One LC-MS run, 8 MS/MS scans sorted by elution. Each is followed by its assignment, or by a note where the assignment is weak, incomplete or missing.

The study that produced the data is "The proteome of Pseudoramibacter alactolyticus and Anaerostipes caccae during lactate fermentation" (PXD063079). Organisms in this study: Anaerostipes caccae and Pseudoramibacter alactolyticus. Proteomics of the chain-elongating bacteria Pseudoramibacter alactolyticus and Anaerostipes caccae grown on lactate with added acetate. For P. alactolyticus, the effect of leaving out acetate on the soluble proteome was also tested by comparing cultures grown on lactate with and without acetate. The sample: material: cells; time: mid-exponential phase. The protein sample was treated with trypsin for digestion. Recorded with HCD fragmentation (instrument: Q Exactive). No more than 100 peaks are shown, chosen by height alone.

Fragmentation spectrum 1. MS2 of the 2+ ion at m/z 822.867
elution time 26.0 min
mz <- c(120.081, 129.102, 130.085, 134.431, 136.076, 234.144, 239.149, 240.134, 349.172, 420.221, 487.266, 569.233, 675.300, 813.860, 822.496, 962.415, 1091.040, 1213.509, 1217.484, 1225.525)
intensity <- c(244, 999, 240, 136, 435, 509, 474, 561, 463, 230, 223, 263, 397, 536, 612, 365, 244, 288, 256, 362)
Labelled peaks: 234.14 -> y(2)+; 349.17 -> y(3)+; 675.30 -> y(5)+; 962.42 -> y(8)+; 420.22 -> b(3)+; 129.10 -> y(1)-H2O+; 130.09 -> y(1)-NH3+; 239.15 -> b(2)-H2O+; 240.13 -> b(2)-NH3+; 813.86 -> precursor-NH3++; 120.08 -> immonium F; 136.08 -> immonium Y
Proposed sequence: QKYDFSEAYYDSK picked at isotope +1
P(correct): 0.90
Protein: ABC transporter, substrate-binding protein, family 3 (ANACAC_00234, B0M9L5)

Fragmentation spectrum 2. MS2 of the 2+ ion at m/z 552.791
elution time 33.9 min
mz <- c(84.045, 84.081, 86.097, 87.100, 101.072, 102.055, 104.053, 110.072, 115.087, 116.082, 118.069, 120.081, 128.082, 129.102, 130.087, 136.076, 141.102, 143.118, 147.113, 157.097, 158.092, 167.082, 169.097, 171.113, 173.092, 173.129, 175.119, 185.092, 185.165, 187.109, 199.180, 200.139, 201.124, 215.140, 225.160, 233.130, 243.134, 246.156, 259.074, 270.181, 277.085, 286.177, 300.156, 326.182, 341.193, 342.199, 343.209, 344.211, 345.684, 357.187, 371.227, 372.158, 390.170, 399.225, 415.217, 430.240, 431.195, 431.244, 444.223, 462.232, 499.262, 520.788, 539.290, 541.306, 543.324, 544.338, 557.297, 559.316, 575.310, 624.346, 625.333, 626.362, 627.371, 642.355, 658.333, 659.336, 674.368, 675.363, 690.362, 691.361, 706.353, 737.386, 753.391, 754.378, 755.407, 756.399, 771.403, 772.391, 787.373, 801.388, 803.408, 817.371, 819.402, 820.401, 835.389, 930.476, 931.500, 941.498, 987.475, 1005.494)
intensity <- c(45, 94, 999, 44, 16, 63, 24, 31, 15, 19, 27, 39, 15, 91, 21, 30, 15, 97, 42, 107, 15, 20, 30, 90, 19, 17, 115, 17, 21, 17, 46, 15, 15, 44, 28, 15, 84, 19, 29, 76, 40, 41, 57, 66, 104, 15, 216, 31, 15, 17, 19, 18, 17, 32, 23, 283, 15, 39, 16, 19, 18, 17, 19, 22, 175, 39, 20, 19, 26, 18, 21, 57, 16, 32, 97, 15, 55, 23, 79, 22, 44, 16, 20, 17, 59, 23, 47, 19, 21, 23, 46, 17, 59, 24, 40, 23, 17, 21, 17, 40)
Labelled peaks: 175.12 -> y(1)+; 246.16 -> y(2)+; 343.21 -> y(3)+; 430.24 -> y(4)+; 543.32 -> y(5)+; 706.35 -> y(6)+; 835.39 -> y(7)+; 1005.49 -> y(9)+; 157.10 -> b(2)+; 270.18 -> b(3)+; 399.23 -> b(4)+; 158.09 -> y(1)-NH3+; 326.18 -> y(3)-NH3+; 129.10 -> a(2)+; 371.23 -> a(4)+; 141.10 -> internal PA-CO; 143.12 -> internal GL-CO; 167.08 -> internal SP-H2O; 169.10 -> internal PA; 171.11 -> internal GL; 173.13 -> internal LS-CO; 185.09 -> internal SP; 201.12 -> internal LS; 215.14 -> internal LE-CO; 243.13 -> internal LE; 300.16 -> internal GLE; 84.05 -> immonium E-H2O; 86.10 -> immonium L/I; 102.06 -> immonium E; 104.05 -> immonium M; 87.10 -> immonium L/I M+1; 344.21 -> y(3)+ M+1; 431.24 -> y(4)+ M+1
Proposed sequence: VGLEM(+31.99)LSPAR
P(correct): 0.90
Protein: Electron transfer flavoprotein FAD-binding domain protein (etfA, B0MCQ6)

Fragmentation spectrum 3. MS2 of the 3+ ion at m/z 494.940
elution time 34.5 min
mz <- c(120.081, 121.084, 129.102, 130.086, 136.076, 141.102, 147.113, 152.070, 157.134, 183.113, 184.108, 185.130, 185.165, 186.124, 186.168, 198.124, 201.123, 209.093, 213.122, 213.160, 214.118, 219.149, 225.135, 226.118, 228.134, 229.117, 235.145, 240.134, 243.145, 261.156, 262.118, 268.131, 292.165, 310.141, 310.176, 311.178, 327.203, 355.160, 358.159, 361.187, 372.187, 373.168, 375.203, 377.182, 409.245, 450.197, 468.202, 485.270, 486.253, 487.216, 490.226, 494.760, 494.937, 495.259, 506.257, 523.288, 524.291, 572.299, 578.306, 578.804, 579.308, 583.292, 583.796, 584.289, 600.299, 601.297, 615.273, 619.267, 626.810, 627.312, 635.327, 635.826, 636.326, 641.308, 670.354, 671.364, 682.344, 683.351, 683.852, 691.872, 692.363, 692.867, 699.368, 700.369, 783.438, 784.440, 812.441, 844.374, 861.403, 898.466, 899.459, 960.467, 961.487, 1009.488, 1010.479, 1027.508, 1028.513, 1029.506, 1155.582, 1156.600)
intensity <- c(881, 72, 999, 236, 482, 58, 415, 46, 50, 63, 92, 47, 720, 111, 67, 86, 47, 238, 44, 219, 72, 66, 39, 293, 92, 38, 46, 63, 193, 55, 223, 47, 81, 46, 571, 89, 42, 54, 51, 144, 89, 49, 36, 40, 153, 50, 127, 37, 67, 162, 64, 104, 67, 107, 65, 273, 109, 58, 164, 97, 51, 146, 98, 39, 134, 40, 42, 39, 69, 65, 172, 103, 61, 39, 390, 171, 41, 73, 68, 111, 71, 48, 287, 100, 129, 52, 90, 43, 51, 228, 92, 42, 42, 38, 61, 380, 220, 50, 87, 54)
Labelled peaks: 147.11 -> y(1)+; 310.18 -> y(2)+; 409.25 -> y(3)+; 523.29 -> y(4)+; 670.35 -> y(5)+; 783.44 -> y(6)+; 898.47 -> y(7)+; 1027.51 -> y(8)+; 578.31 -> y(9)++; 635.33 -> y(10)++; 691.87 -> y(11)++; 213.16 -> b(2)+; 327.20 -> b(3)+; 699.37 -> b(6)+; 129.10 -> y(1)-H2O+; 130.09 -> y(1)-NH3+; 292.17 -> y(2)-H2O+; 506.26 -> y(4)-NH3+; 1009.49 -> y(8)-H2O+; 1010.48 -> y(8)-NH3+; 626.81 -> y(10)-NH3++; 683.35 -> y(11)-NH3++; 219.15 -> b(4)-H2O++; 682.34 -> b(6)-NH3+; 185.17 -> a(2)+; 186.12 -> internal NV-CO; 201.12 -> internal DI-CO; 214.12 -> internal NV; 228.13 -> internal LN; 229.12 -> internal DI; 243.15 -> internal NK; 262.12 -> internal FN; 355.16 -> internal KED-H2O; 358.16 -> internal EDI; 361.19 -> internal FNV; 372.19 -> internal NKE; 373.17 -> internal KED; 375.20 -> internal IFN; 377.18 -> internal NVY; 485.27 -> internal LNKE; 486.25 -> internal KEDI; 487.22 -> internal NKED; 490.23 -> internal DIFN; 120.08 -> immonium F; 136.08 -> immonium Y; 121.08 -> immonium F M+1; 186.17 -> a(2)+ M+1; 311.18 -> y(2)+ M+1; 524.29 -> y(4)+ M+1; 578.80 -> y(9)++ M+1; 579.31 -> y(9)++ M+2; 627.31 -> y(10)-NH3++ M+1; 635.83 -> y(10)++ M+1; 636.33 -> y(10)++ M+2; 683.85 -> y(11)-NH3++ M+1; 700.37 -> b(6)+ M+1; 784.44 -> y(6)+ M+1; 1028.51 -> y(8)+ M+1
Proposed sequence: VLNKEDIFNVYK picked at isotope +1
P(correct): 0.99
Protein: Alcohol dehydrogenase, iron-dependent (ANACAC_01728, B0MDT5)

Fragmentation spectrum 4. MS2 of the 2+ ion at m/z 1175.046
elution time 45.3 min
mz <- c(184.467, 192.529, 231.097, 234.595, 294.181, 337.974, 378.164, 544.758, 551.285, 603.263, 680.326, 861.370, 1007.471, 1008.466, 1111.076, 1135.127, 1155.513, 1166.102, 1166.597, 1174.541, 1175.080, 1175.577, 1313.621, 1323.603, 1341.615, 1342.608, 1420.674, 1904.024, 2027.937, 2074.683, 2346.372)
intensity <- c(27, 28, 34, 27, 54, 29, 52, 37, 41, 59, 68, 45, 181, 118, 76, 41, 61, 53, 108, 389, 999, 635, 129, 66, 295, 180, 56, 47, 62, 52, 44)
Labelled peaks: 294.18 -> y(2)+; 551.29 -> y(4)+; 680.33 -> y(5)+; 1007.47 -> y(8)+; 231.10 -> b(2)+; 378.16 -> b(3)+; 1155.51 -> b(9)+; 1341.62 -> b(11)+; 1323.60 -> b(11)-H2O+; 1420.67 -> b(12)-H2O+; 1313.62 -> a(11)+; 1174.54 -> precursor++; 1008.47 -> y(8)+ M+1; 1342.61 -> b(11)+ M+1
Proposed sequence: TEFLFMDRDSVPTEEEQFK picked at isotope +1
P(correct): 0.90
Protein: Phosphoenolpyruvate-protein phosphotransferase (ptsP, B0MJA7)

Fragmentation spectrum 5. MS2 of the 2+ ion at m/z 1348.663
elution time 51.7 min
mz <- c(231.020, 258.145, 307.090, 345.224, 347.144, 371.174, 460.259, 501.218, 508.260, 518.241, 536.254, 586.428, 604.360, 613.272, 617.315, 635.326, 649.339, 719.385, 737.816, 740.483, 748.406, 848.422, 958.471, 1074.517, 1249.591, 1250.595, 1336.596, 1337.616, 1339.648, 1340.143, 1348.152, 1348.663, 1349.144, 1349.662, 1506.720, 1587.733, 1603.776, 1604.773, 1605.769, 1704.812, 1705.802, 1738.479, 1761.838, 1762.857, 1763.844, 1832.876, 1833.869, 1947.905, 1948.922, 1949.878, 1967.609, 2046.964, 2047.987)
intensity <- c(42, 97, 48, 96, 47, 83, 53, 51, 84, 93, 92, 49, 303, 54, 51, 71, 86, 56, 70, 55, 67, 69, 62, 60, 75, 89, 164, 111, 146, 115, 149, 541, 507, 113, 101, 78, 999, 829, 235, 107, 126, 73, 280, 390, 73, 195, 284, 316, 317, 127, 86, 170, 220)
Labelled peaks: 345.22 -> y(3)+; 604.36 -> y(5)+; 719.39 -> y(6)+; 848.42 -> y(7)+; 1249.59 -> y(11)+; 1506.72 -> y(14)+; 1603.78 -> y(15)+; 1704.81 -> y(16)+; 1761.84 -> y(17)+; 1832.88 -> y(18)+; 1947.91 -> y(19)+; 2046.96 -> y(20)+; 258.15 -> b(3)+; 536.25 -> b(5)+; 649.34 -> b(6)+; 748.41 -> b(7)+; 371.17 -> b(4)-H2O+; 518.24 -> b(5)-H2O+; 1074.52 -> b(11)-H2O+; 508.26 -> a(5)+; 1339.65 -> precursor-NH3++; 1348.15 -> precursor++; 1250.60 -> y(11)+ M+1; 1340.14 -> precursor-NH3++ M+1; 1348.66 -> precursor++ M+1; 1604.77 -> y(15)+ M+1; 1605.77 -> y(15)+ M+2; 1705.80 -> y(16)+ M+1; 1762.86 -> y(17)+ M+1; 1833.87 -> y(18)+ M+1; 1948.92 -> y(19)+ M+1
Proposed sequence: GISMFLVDAGTPGLSTGNEEDKMGIR picked at isotope +1
P(correct): 0.99
Protein: Acyl-CoA dehydrogenase, C-terminal domain protein (ANACAC_01346, B0MCQ4)

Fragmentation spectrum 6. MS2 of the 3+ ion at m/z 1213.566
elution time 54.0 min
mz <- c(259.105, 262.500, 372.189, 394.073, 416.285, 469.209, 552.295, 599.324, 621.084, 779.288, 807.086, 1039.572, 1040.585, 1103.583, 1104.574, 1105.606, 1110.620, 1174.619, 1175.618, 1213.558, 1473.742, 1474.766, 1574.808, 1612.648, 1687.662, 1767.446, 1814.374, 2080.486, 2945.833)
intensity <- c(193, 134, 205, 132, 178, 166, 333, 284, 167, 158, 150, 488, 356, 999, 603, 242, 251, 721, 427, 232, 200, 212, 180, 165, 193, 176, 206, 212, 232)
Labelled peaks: 416.29 -> y(4)+; 1103.58 -> y(10)+; 552.30 -> y(10)++; 1174.62 -> y(11)+; 1574.81 -> y(15)+; 259.11 -> b(3)+; 372.19 -> b(4)+; 599.32 -> b(6)+; 1110.62 -> y(11)-CH4SO+; 469.21 -> b(5)-NH3+; 1175.62 -> y(11)+ M+1
Proposed sequence: GSNINIGAENMYYEESGAYTGEIAPNM(+15.99)LTDLGVK picked at isotope +1
P(correct): 0.55

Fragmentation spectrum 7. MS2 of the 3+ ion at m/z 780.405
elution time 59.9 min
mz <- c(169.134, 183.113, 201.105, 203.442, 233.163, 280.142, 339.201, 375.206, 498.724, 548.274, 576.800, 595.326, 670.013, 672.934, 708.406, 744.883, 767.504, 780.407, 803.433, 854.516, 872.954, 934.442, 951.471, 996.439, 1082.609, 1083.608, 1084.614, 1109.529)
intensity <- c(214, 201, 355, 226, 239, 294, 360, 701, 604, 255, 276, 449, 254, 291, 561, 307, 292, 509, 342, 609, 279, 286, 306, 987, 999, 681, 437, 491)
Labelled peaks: 375.21 -> y(3)+; 854.52 -> y(8)+; 1082.61 -> y(10)+; 280.14 -> b(3)+; 996.44 -> b(10)+; 498.72 -> b(10)++; 1109.53 -> b(11)+; 595.33 -> internal PMPVIG; 1083.61 -> y(10)+ M+1; 1084.61 -> y(10)+ M+2
Proposed sequence: AAHLP(+15.99)GMC(+57.02)AALFPMPVIGIPMK picked at isotope +1
P(correct): 0.55
Alternative assignments: AAHLPGM(+15.99)C(+57.02)AALFPMPVIGIPMK picked at isotope +1 (confidence 0.35)
The site of the modification is ambiguous.
Protein: N5-carboxyaminoimidazole ribonucleotide mutase (purE, B0MGQ1)

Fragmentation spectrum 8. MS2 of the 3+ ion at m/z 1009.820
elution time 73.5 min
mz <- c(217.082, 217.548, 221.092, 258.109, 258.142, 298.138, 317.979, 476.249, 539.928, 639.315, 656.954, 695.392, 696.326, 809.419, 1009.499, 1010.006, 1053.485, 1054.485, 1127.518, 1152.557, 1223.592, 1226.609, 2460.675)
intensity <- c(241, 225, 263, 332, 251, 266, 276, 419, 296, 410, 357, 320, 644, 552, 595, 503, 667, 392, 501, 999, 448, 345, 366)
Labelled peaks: 476.25 -> y(4)+; 639.32 -> y(5)+; 696.33 -> y(6)+; 809.42 -> y(7)+; 1053.49 -> y(9)+; 1152.56 -> y(10)+; 1223.59 -> y(11)+; 217.08 -> b(2)+; 1127.52 -> b(9)+; 1226.61 -> b(10)+; 258.14 -> y(2)-NH3+; 298.14 -> b(3)-H2O+; 221.09 -> internal GY; 258.11 -> internal QE; 1054.49 -> y(9)+ M+1
Proposed sequence: DTVYYDKELVGYVQEAVDELGYSNQK picked at isotope +2
P(correct): 0.90
Protein: Amidase, hydantoinase/carbamoylase family (ANACAC_02958, B0MHJ6)